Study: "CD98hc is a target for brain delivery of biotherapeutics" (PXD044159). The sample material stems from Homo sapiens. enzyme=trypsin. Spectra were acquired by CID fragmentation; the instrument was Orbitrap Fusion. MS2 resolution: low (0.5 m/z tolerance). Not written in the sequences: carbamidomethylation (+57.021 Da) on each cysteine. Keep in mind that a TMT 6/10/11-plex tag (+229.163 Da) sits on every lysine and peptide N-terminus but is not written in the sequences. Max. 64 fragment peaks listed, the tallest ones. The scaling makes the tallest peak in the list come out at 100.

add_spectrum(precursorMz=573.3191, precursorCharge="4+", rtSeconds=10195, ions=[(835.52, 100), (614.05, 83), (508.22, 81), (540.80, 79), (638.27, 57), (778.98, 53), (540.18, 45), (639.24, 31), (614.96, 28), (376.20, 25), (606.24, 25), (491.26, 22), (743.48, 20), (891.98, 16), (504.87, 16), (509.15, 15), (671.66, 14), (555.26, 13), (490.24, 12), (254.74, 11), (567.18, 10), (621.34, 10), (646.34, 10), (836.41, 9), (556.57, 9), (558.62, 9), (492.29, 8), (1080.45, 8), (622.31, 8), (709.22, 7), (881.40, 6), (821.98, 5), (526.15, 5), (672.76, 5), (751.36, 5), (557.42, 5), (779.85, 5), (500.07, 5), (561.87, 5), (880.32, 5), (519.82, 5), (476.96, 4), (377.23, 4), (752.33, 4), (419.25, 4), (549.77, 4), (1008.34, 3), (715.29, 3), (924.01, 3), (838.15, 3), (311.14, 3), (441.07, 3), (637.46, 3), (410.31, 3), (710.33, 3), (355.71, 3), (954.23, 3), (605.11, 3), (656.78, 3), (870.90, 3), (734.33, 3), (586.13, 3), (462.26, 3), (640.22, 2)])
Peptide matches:
  LQDEFHPFIEALLPHVR (0.99)
Mods: only the fixed ones | Theoretical neutral mass: 2289.2473 Da | Mass error: +0.0 ppm | Intensity explained: 37% | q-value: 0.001 | From protein: Isoform 5 of Nuclear factor 1 X-type (NFIX, Q14938-5) | Protein positions: 7-23 | Species: Homo sapiens | Measured neutral mass: 2289.247 Da
Labelled peaks: 508.22 -> y_4, 254.74 -> y_4++, 621.34 -> y_5 +L, 646.34 -> y_11++, 715.29 -> b_4, 743.48 -> b_10++, 778.98 -> b_11++ +A, 835.52 -> b_12++ +L, 891.98 -> b_13++ +L, 490.24 -> y_4-H2O, 491.26 -> y_4-NH3 or b_6-H2O++, 509.15 -> y_4 13C